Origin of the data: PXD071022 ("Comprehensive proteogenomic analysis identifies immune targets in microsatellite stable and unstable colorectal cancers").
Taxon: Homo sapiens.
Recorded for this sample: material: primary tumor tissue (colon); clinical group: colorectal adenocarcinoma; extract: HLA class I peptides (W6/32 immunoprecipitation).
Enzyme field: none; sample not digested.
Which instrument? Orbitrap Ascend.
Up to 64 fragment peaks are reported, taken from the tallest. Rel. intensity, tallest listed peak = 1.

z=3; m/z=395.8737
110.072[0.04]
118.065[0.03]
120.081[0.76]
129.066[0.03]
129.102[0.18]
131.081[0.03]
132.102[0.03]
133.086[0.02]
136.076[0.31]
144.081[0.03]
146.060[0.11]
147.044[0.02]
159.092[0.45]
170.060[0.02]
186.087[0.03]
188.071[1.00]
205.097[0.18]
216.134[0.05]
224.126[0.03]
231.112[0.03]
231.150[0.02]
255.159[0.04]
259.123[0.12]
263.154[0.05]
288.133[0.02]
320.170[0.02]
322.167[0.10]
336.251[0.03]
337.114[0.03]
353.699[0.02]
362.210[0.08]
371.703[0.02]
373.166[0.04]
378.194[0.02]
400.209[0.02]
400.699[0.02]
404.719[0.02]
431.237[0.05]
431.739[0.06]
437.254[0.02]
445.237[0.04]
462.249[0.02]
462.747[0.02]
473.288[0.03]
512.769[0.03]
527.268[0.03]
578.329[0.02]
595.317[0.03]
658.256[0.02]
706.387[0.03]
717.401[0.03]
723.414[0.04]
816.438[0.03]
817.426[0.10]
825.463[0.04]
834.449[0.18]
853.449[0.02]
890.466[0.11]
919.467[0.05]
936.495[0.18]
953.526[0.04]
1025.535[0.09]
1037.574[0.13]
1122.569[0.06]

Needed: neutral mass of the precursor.
1184.599 Da, the result of (m/z minus 1.00728) times 3.

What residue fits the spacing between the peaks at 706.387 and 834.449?
Taking the difference yields 128.062, in agreement with glutamine (Q), residue mass 128.059.

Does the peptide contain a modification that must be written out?
Negative.

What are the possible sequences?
{"KSKFSAGQFW": "99%"}

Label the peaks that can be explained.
{"205.097": "y(1)", "216.134": "b(2)", "578.329": "b(5)", "706.387": "b(7)", "353.699": "b(7)^2+", "834.449": "b(8)", "473.288": "b(4)-H2O", "816.438": "b(8)-H2O", "817.426": "b(8)-NH3", "120.081": "immonium F", "159.092": "immonium W"}

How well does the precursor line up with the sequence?
The m/z calculates to 395.8732, so the error is +1.2 ppm.